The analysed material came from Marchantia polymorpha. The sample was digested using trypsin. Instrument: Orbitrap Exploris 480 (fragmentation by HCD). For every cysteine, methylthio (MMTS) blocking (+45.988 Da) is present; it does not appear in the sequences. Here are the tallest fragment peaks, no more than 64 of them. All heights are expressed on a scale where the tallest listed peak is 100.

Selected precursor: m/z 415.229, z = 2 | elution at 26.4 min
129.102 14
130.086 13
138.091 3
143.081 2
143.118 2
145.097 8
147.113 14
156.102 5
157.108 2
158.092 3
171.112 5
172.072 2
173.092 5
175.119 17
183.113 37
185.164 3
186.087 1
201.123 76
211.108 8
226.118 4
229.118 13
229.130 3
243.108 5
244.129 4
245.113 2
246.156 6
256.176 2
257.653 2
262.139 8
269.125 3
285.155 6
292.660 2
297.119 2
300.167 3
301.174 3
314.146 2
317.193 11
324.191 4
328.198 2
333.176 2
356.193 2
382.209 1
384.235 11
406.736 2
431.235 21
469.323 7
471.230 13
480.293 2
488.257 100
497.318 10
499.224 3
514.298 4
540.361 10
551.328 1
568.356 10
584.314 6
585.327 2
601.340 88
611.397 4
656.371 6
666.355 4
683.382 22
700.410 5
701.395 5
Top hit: EVLGNAAR (almost certain)
Mods: none; Theoretical neutral mass: 828.4454 Da; Bonds covered: 7 of 7; Source protein: RuBisCO large subunit-binding protein subunit beta, chloroplastic (AXG93_3040s1370, A0A176VZV5); Residues: 382-389; Organism: Marchantia polymorpha; Order taken from the database: none
Assigned peaks: 143.081 internal AA, 143.118 internal LG-CO, 157.108 y1-H2O+, 158.092 y1-NH3+, 171.112 internal LG, 172.072 internal GN, 175.119 y1+, 186.087 internal NA, 201.123 a2+, 211.108 b2-H2O+, 229.118 b2+, 229.130 y2-NH3+, 243.108 internal GNA, 246.156 y2+, 285.155 internal LGN, 292.660 y6-NH3++, 300.167 y3-NH3+, 301.174 y6++, 314.146 internal GNAA, 317.193 y3+, 324.191 b3-H2O+, 356.193 internal LGNA, 431.235 y4+, 471.230 y5-NH3+, 488.257 y5+, 601.340 y6+, 683.382 y7-NH3+, 700.410 y7+
Further peaks fit a co-eluting peptide: RVQLADK [z=2] - 147.113 y1+, 256.176 b2+, 262.139 y2+, 333.176 y3+, 384.235 b3+, 497.318 b4+, 568.356 b5+